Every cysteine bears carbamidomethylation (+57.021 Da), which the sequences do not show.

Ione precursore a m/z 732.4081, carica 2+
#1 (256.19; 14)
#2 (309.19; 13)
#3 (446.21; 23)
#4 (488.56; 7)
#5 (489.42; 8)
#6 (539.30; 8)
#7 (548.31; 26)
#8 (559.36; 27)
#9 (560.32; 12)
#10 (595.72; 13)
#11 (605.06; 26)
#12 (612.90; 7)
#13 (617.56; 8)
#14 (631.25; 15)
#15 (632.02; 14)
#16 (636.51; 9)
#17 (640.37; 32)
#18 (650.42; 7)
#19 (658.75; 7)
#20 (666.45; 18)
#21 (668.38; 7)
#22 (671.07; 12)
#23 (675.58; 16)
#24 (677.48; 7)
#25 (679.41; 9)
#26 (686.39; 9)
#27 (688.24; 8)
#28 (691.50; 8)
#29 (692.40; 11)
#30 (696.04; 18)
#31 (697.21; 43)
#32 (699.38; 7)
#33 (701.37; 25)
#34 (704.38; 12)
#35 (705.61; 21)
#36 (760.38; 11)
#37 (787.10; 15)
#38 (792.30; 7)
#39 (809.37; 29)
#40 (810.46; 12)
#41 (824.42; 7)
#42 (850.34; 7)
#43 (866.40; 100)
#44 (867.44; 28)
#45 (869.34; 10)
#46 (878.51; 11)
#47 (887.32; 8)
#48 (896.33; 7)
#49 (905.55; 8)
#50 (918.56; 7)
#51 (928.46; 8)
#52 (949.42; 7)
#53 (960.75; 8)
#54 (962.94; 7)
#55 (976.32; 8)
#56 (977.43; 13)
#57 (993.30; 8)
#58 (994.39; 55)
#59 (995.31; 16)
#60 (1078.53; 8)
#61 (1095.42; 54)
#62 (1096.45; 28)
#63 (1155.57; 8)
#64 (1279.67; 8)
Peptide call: LAALTQGSYLHQR(+6)
Estimated confidence: near certain
PTMs: a heavy SILAC label on R13
Molecular formula: C58[13C]6H104N20O19
Calculated monoisotopic mass: 1462.7988 Da
Error: +2.0 ppm
Share of listed intensity explained: 56%
Organism: Homo sapiens
Precursor neutral mass: 1462.802 Da
Interpreted peaks:
#1 (256.19; 14) <b3>
#2 (309.19; 13) <y2>
#3 (446.21; 23) <y3>
#4 (488.56; 7) <unknown>
#5 (489.42; 8) <unknown>
#6 (539.30; 8) <y9-H2O(2+)>
#7 (548.31; 26) <y9(2+)>
#8 (559.36; 27) <y4>
#9 (560.32; 12) <y4+i>
#10 (595.72; 13) <unknown>
#11 (605.06; 26) <y10(2+)>
#12 (612.90; 7) <unknown>
#13 (617.56; 8) <unknown>
#14 (631.25; 15) <unknown>
#15 (632.02; 14) <unknown>
#16 (636.51; 9) <unknown>
#17 (640.37; 32) <y11(2+)>
#18 (650.42; 7) <unknown>
#19 (658.75; 7) <unknown>
#20 (666.45; 18) <unknown>
#21 (668.38; 7) <unknown>
#22 (671.07; 12) <unknown>
#23 (675.58; 16) <unknown>
#24 (677.48; 7) <unknown>
#25 (679.41; 9) <unknown>
#26 (686.39; 9) <unknown>
#27 (688.24; 8) <unknown>
#28 (691.50; 8) <unknown>
#29 (692.40; 11) <unknown>
#30 (696.04; 18) <unknown>
#31 (697.21; 43) <unknown>
#32 (699.38; 7) <unknown>
#33 (701.37; 25) <unknown>
#34 (704.38; 12) <y5-H2O>
#35 (705.61; 21) <unknown>
#36 (760.38; 11) <unknown>
#37 (787.10; 15) <unknown>
#38 (792.30; 7) <y6-NH3>
#39 (809.37; 29) <y6>
#40 (810.46; 12) <y6+i>
#41 (824.42; 7) <unknown>
#42 (850.34; 7) <unknown>
#43 (866.40; 100) <y7>
#44 (867.44; 28) <y7+i>
#45 (869.34; 10) <unknown>
#46 (878.51; 11) <unknown>
#47 (887.32; 8) <unknown>
#48 (896.33; 7) <unknown>
#49 (905.55; 8) <b9>
#50 (918.56; 7) <unknown>
#51 (928.46; 8) <unknown>
#52 (949.42; 7) <unknown>
#53 (960.75; 8) <unknown>
#54 (962.94; 7) <unknown>
#55 (976.32; 8) <unknown>
#56 (977.43; 13) <y8-NH3>
#57 (993.30; 8) <unknown>
#58 (994.39; 55) <y8>
#59 (995.31; 16) <y8+i>
#60 (1078.53; 8) <y9-NH3>
#61 (1095.42; 54) <y9>
#62 (1096.45; 28) <y9+i>
#63 (1155.57; 8) <b11>
#64 (1279.67; 8) <y11>

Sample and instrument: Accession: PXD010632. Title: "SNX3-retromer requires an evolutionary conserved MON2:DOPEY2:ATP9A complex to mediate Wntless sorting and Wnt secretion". Species: Homo sapiens. Sample details: strain: RPE-1; material: cell lysate; extract: GFP nanotrap immunoprecipitation; silac channels: GFP (light), GFP-SNX3 (medium), GFP-SNX12 (heavy). Peptides were generated by digestion with trypsin. Setup: LTQ Orbitrap Velos, CID. Fragment tolerance: 0.5 m/z.